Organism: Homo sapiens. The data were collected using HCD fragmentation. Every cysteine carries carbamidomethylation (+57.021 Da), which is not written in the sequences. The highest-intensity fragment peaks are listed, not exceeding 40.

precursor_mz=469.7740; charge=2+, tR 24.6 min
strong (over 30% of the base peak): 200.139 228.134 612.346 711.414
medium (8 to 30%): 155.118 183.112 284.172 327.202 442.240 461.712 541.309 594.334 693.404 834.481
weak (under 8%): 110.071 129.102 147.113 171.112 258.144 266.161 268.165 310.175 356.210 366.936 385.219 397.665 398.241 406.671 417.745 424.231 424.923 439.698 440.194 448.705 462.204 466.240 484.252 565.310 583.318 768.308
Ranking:
#1 NLVAVGTHK, 99%
PTMs: none; Calculated monoisotopic mass: 937.5345 Da; Share of listed intensity explained: 78%; Bonds covered: 7 of 8; Protein: Fizzy-related protein homolog (FZR1, Q9UM11); Location: 242-250; Neutral mass: 937.533 Da; Order not shown by the fragments: N1-L2
Peak labels:
- immonium H, 110.071
- y1-H2O, 129.102
- y1, 147.113
- internal VA, 171.112
- a2, 200.139
- b2, 228.134
- internal VGT, 258.144
- y2-H2O, 266.161
- y2, 284.172
- b3-NH3, 310.175
- b3, 327.202
- y7²⁺, 356.210
- y3, 385.219
- b4, 398.241
- y4-H2O, 424.231
- y4, 442.240
- y5, 541.309
- y6-H2O, 594.334
- y6, 612.346
- y7-H2O, 693.404
- y7, 711.414